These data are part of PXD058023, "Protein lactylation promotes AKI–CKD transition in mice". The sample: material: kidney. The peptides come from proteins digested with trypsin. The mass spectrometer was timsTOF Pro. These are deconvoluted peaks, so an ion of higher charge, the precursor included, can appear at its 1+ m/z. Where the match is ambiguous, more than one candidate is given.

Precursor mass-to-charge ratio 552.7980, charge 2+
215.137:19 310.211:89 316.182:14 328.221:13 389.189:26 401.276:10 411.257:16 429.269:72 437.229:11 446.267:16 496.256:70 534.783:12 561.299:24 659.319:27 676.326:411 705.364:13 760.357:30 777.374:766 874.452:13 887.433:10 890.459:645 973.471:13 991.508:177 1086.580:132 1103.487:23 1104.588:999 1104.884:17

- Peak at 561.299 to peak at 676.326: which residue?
  Observed 115.027, residue mass 115.027, matched to aspartate (D).

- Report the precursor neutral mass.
  The expression (m/z − 1.00728) × 2 evaluates to 1103.581 Da.

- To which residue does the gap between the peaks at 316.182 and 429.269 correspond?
  The difference is 113.087, which corresponds to leucine or isoleucine (L/I), residue mass 113.084.

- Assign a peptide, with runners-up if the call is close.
    K[hydroxyisobutyryl]TLDKEER	highly likely

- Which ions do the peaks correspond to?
  316.18 -> b2, 401.28 -> a3, 411.26 -> b3-H2O, 429.27 -> b3, 561.30 -> y4, 676.33 -> y5, 890.46 -> y7, 1104.59 -> p

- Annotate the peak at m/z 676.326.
  m/z 676.326 is assigned as y5, that is, the last 5 residues (DKEER), charge 1+.